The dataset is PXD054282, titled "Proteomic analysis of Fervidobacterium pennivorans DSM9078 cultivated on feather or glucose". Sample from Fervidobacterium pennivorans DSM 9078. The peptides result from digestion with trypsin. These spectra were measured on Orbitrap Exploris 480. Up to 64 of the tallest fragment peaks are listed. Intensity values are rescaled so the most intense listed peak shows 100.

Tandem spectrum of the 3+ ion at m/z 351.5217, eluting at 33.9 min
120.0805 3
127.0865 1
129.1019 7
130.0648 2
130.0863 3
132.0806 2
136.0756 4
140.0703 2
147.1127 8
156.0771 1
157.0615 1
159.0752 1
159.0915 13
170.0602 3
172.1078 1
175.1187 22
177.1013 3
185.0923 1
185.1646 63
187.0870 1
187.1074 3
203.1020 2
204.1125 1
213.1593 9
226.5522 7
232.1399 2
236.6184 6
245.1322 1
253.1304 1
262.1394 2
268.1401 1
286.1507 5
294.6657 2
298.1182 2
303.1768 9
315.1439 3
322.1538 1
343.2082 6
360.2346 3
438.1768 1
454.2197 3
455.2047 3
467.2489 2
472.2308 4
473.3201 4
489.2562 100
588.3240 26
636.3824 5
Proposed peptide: TEWYLKGR
Assignment confidence: secure, 99%
Mass error: -1.7 ppm | Intensity explained: 18% | Bonds covered: 5 of 7 | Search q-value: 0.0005 | Source protein: Small ribosomal subunit protein uS3 (rpsC, H9UD91) | Order not fixed by the main ion series: T1-W3
Explained peaks: immonium Y (136.08); immonium W (159.09); y3-NH3 2+ (172.11); y1 (175.12); a2 (203.10); y2 (232.14); y3-NH3 (343.21); y3 (360.23); y7-H2O 2+ (467.25); y4 (473.32); y5 (636.38)